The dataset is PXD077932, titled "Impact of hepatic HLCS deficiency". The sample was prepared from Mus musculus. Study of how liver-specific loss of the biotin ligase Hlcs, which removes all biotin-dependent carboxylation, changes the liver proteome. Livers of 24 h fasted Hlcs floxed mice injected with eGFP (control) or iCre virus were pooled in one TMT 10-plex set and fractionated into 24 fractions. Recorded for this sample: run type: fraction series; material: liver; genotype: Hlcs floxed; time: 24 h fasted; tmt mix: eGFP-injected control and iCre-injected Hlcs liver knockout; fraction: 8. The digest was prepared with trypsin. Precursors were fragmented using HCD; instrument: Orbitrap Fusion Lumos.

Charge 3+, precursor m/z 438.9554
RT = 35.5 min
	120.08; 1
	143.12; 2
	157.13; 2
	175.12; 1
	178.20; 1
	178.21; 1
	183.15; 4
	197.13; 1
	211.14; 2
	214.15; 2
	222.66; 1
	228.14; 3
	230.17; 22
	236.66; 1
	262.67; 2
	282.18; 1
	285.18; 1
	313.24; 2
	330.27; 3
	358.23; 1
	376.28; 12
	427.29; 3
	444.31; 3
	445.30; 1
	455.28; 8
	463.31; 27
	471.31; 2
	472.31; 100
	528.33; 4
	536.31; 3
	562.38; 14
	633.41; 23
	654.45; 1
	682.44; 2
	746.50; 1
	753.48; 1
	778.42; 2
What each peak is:
376.28	y1
463.31	y2
562.38	y3
633.41	y4
746.50	y5
472.31	b2
236.66	b2^2
285.18	b3^2
682.44	b4
753.48	b5
445.30	y2-H2O
455.28	b2-NH3
228.14	b2-NH3^2
444.31	a2
654.45	a4
183.15	int. PI-CO
211.14	int. PI
282.18	int. PIA
230.17	whole tag
Top hit: NK(+229.16)PIAVSK(+229.16) - about even; else NPK(+229.16)IAVSK(+229.16) - less likely
Two adjacent residues could be the other way round.